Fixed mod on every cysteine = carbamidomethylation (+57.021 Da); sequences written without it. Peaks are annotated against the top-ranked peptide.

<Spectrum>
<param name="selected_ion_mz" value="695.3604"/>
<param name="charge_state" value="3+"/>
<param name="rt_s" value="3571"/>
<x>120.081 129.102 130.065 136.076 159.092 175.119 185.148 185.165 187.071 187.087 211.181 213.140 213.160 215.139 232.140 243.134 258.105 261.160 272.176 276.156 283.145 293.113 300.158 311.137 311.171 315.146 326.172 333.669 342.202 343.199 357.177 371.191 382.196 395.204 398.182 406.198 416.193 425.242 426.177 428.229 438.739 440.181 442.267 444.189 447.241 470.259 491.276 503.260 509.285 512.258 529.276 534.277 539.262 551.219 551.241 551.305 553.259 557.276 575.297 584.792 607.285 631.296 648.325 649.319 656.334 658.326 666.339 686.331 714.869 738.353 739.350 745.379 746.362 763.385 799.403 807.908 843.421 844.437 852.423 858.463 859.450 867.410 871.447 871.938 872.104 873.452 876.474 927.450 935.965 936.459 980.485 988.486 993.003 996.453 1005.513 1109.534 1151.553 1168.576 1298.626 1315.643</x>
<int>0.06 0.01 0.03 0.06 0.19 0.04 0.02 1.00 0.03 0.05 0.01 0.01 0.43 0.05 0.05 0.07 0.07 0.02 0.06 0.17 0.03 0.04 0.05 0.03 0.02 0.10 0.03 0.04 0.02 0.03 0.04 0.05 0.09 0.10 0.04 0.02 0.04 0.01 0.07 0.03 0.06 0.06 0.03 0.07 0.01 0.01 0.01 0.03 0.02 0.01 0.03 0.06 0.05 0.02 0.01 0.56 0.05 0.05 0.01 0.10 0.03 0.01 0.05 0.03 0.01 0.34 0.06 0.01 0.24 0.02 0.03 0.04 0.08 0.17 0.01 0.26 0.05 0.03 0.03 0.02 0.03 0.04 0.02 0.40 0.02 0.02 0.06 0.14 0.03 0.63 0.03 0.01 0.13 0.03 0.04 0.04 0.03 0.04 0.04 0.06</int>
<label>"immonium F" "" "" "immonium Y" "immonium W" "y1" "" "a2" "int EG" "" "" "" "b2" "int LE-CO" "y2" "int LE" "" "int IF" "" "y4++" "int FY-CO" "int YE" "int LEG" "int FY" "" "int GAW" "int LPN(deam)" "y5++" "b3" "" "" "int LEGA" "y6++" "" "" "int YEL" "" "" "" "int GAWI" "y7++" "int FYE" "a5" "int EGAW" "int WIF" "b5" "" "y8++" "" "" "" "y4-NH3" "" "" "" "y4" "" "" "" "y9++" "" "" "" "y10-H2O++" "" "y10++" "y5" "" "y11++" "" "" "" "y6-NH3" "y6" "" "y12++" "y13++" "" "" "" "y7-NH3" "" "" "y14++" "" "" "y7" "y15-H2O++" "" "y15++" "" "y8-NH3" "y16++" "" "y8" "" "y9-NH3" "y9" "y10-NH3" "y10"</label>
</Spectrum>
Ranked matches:
1. VLEGAWIFYELPN(deam)YRGR (prob. 0.99)
Modifications: deamidation on N13 | Monoisotopic mass: 2083.0527 Da | Share of listed intensity explained: 82% | Bonds covered: 15 of 16 | Species: Bos taurus | Precursor neutral mass: 2083.059 Da

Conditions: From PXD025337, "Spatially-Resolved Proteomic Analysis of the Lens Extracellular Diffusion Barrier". The sample was obtained from Bos taurus. The sample: material: lens cortex (laser capture microdissected). The digest was prepared with trypsin. Acquisition: HCD on Q Exactive Plus.